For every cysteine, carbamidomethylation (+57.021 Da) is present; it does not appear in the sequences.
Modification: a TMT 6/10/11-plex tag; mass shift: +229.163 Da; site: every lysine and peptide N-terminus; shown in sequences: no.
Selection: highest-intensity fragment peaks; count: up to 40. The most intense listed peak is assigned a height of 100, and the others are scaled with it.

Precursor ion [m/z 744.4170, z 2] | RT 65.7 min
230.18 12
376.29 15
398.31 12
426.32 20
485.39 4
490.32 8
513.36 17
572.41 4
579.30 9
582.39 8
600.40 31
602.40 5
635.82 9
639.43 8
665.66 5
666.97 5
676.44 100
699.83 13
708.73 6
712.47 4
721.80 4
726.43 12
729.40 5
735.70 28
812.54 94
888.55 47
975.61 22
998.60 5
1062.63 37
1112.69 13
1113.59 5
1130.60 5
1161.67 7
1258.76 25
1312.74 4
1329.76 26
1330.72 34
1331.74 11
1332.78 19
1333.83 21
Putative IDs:
1) PVSSPDWNK (confidence 99%)
Mods: only the fixed ones; Monoisotopic mass: 1486.8186 Da; Bonds covered: 7 of 8; Species: Homo sapiens; Precursor neutral mass: 1486.819 Da; Order not fixed by the main ion series: P5-D6
What each peak is:
ion	m/z
y1	376.29
y2	490.32
y3	676.44
y5	888.55
y6	975.61
y7	1062.63
y8	1161.67
b2	426.32
b3	513.36
b4	600.40
b6	812.54
b7	998.60
b8	1112.69
b4-H2O	582.39
a2	398.31
a3	485.39
precursor-H2O++	735.70
b8 13C	1113.59

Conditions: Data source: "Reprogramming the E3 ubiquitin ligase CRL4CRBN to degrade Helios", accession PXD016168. The biological material was derived from Homo sapiens. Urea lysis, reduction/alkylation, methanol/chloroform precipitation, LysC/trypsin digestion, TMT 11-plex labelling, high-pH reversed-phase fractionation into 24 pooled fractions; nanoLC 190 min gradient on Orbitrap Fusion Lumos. Conditions of this sample: run type: fraction series; strain: Jurkat; material: cells; health: T-cell acute lymphoblastic leukemia cell line; time: 4 hours; tmt channels: vehicle (DMSO) x3, ALV1 1 µM, ALV2 1 µM; fraction: 15. Digestion of the proteins employed trypsin. How were the spectra acquired? On Orbitrap Fusion Lumos, using CID. Low-resolution MS/MS; allow 0.5 m/z on fragment masses.